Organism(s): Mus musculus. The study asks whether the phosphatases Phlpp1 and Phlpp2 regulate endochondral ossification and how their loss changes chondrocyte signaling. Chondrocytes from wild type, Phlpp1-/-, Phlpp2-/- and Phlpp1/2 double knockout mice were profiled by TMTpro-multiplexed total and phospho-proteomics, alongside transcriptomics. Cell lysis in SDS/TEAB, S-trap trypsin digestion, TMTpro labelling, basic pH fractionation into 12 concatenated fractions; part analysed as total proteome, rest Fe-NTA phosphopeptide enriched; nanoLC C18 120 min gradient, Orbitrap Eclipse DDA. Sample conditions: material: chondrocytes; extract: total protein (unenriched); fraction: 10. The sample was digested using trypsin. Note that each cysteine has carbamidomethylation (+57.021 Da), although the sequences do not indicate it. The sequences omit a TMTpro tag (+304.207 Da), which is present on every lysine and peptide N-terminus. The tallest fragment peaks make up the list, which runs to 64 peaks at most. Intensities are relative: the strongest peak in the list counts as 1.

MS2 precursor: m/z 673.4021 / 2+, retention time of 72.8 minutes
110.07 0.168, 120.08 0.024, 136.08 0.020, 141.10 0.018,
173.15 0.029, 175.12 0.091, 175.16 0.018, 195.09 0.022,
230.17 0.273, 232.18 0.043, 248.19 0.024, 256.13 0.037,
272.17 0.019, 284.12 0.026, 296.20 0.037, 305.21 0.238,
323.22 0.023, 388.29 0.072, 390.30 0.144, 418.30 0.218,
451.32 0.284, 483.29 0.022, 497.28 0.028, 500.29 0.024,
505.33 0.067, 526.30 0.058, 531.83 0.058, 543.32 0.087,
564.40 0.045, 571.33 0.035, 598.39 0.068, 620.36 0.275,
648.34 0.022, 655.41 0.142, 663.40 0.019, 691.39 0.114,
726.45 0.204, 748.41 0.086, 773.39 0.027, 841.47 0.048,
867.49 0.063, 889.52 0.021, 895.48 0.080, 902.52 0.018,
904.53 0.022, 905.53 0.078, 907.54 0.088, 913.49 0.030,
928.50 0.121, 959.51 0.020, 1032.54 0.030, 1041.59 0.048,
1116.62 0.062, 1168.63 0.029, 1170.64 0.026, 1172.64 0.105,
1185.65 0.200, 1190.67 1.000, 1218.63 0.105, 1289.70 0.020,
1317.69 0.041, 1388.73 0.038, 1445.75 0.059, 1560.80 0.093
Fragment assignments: y1 at 451.32; y2 at 598.39; y3 at 655.41; y4 at 726.45; y5 at 841.47; y6 at 928.50; b1 at 418.30; b2 at 505.33; b3 at 620.36; b4 at 691.39; b5 at 748.41; b6 at 895.48; a1 at 390.30; a4 at 663.40; a6 at 867.49; F immonium at 120.08; cleaved tag at 305.21
Peptide: LSDAGFK
Assignment confidence: 99%
PTMs: only the fixed ones; Precursor error: -0.1 ppm; Share of listed intensity explained: 39%; Bond coverage: 6 of 6; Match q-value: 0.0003; Protein: Fibronectin (Fn1, P11276); Position in protein: 2314-2320; Neutral mass: 1344.790 Da; Stretches of unproven order: none